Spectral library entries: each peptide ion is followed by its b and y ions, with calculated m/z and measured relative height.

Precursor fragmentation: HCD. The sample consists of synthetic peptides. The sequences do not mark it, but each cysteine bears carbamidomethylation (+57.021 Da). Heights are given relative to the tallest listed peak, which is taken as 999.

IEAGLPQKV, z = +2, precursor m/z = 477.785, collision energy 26
(118.086, 10) = y1
(243.134, 629) = b2
(246.181, 90) = y2
(314.171, 70) = b3
(371.193, 110) = b4
(374.240, 10) = y3
(471.293, 519) = y4
(484.277, 80) = b5
(584.377, 40) = y5
(641.398, 170) = y6
(709.388, 30) = b7
(712.435, 999) = y7
(841.478, 290) = y8

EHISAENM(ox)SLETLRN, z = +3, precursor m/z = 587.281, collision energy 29
(133.061, 60) = y1
(267.109, 200) = b2
(289.162, 100) = y2
(380.193, 140) = b3
(391.177, 90) = b7++
(402.246, 110) = y3
(464.695, 240) = b8++
(467.225, 50) = b4
(503.294, 460) = y4
(508.211, 50) = b9++
(538.262, 80) = b5
(632.336, 999) = y5
(667.305, 160) = b6
(745.420, 340) = y6
(781.348, 280) = b7
(832.452, 410) = y7
(928.383, 50) = b8
(1015.415, 110) = b9

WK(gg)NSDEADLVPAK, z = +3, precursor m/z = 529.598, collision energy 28
(147.113, 160) = y1
(218.150, 80) = y2
(315.203, 999) = y3
(357.213, 30) = y7++
(373.167, 100) = b5++
(414.271, 320) = y4
(429.224, 70) = b2
(437.688, 140) = b6++
(527.355, 290) = y5
(530.720, 100) = b8++
(543.267, 50) = b3
(587.262, 30) = b9++
(630.299, 40) = b4
(642.382, 589) = y6
(713.419, 320) = y7
(745.326, 220) = b5
(842.462, 80) = y8
(874.369, 310) = b6
(945.406, 70) = b7
(1060.433, 170) = b8
(1173.517, 40) = b9

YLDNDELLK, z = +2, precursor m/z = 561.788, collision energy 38
(147.113, 999) = y1
(260.197, 541) = y2
(277.155, 146) = b2
(373.281, 437) = y3
(502.324, 250) = y4
(617.350, 166) = y5
(731.393, 333) = y6
(846.420, 999) = y7
(959.504, 395) = y8

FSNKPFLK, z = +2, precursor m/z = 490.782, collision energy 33
(147.113, 749) = y1
(235.108, 200) = b2
(260.197, 400) = y2
(373.732, 160) = y6++
(407.265, 110) = y3
(417.248, 450) = y7++
(504.318, 999) = y4
(574.298, 60) = b5
(632.413, 230) = y5
(721.367, 160) = b6
(746.456, 420) = y6
(833.488, 649) = y7

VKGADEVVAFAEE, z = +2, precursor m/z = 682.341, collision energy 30
(148.060, 833) = y1
(228.171, 55) = b2
(277.103, 481) = y2
(348.140, 407) = y3
(356.229, 37) = b4
(399.721, 130) = b8++
(435.240, 296) = b9++
(471.256, 92) = b5
(495.209, 166) = y4
(508.774, 130) = b10++
(544.293, 55) = b11++
(566.246, 92) = y5
(600.299, 204) = b6
(665.314, 55) = y6
(699.367, 500) = b7
(798.436, 537) = b8
(869.473, 999) = b9
(1016.541, 574) = b10
(1087.578, 481) = b11
(1216.621, 111) = b12

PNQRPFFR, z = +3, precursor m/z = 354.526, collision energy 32
(175.119, 669) = y1
(212.103, 50) = b2
(283.658, 130) = y4++
(322.187, 120) = y2
(425.738, 140) = y6++
(469.256, 180) = y3
(482.759, 999) = y7++
(566.309, 929) = y4